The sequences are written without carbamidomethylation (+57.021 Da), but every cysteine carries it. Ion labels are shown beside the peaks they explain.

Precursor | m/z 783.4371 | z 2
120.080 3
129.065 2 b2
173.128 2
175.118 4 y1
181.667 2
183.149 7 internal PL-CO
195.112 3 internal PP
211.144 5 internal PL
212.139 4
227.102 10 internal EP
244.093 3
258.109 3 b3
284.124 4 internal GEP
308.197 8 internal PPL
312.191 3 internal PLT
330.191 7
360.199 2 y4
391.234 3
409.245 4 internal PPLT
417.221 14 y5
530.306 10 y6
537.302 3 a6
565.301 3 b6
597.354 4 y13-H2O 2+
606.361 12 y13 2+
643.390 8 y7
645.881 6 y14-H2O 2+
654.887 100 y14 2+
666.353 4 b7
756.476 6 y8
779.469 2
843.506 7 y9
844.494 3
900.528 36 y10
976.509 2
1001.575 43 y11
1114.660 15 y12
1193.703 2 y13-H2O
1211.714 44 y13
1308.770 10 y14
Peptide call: AGEPPLTGSLLIGGAGR [99%]
PTMs: none; Error: +1.5 ppm; Explained intensity: 92%; Bond coverage: 13 of 16; Protein: 3-oxoacyl-[acyl-carrier-protein] reductase [NADH] (fabG4, I6Y778); Location: 39-55; Measured neutral mass: 1564.860 Da

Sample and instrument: Taxon: Mycobacterium tuberculosis H37Rv. The peptides result from digestion with trypsin. Instrument for these spectra: Orbitrap Eclipse.